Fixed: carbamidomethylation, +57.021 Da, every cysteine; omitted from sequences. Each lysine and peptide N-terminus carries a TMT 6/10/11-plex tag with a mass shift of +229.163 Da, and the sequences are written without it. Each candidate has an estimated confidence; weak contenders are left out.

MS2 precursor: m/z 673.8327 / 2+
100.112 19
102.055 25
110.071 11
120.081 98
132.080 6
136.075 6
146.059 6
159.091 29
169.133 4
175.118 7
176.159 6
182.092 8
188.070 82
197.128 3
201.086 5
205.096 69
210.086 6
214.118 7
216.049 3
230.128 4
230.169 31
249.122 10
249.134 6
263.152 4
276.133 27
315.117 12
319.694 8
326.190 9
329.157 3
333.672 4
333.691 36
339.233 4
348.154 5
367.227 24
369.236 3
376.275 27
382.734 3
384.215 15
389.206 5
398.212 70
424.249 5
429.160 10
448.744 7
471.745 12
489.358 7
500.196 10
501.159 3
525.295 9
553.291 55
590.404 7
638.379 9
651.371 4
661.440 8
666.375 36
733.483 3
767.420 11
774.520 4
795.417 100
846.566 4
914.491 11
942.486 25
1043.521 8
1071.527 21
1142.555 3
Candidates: {"HGELEFEAW": "confident"}
Formula: C60[13C]4H88N13[15N]O18
Monoisotopic mass: 1345.6506 Da
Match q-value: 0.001
From protein: Class II aldolase/adducin N-terminal domain-containing protein (NEMVEDRAFT_v1g99928, A7S0I1)
Specificity: one end was not made by the enzyme
Order not fixed by the main ion series: none
Marked peaks:
100.112 19 ?
102.055 25 imm E
110.071 11 imm H
120.081 98 imm F
132.080 6 ?
136.075 6 ?
146.059 6 ?
159.091 29 imm W
169.133 4 ?
175.118 7 ?
176.159 6 ?
182.092 8 ?
188.070 82 ?
197.128 3 ?
201.086 5 int EA
205.096 69 y1
210.086 6 ?
214.118 7 ?
216.049 3 ?
230.128 4 ?
230.169 31 whole tag
249.122 10 ?
249.134 6 ?
263.152 4 ?
276.133 27 y2
315.117 12 ?
319.694 8 ?
326.190 9 ?
329.157 3 ?
333.672 4 ?
333.691 36 b4^2
339.233 4 a1
348.154 5 int FEA
367.227 24 b1
369.236 3 ?
376.275 27 ?
382.734 3 ?
384.215 15 ?
389.206 5 b5-H2O^2
398.212 70 b5^2
424.249 5 b2
429.160 10 ?
448.744 7 ?
471.745 12 b6^2
489.358 7 ?
500.196 10 ?
501.159 3 ?
525.295 9 a3
553.291 55 b3
590.404 7 ?
638.379 9 a4
651.371 4 ?
661.440 8 ?
666.375 36 b4
733.483 3 ?
767.420 11 a5
774.520 4 ?
795.417 100 b5
846.566 4 ?
914.491 11 a6
942.486 25 b6
1043.521 8 ?
1071.527 21 b7
1142.555 3 b8

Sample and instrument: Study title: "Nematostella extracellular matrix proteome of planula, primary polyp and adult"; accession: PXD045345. In terms of species, the sample is from Nematostella vectensis. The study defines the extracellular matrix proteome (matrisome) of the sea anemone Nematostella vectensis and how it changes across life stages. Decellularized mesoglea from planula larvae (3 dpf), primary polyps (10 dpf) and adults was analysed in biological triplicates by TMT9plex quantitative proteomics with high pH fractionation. The sample: material: decellularized mesoglea (extracellular matrix). The digest was prepared with trypsin. These spectra were measured on Q Exactive.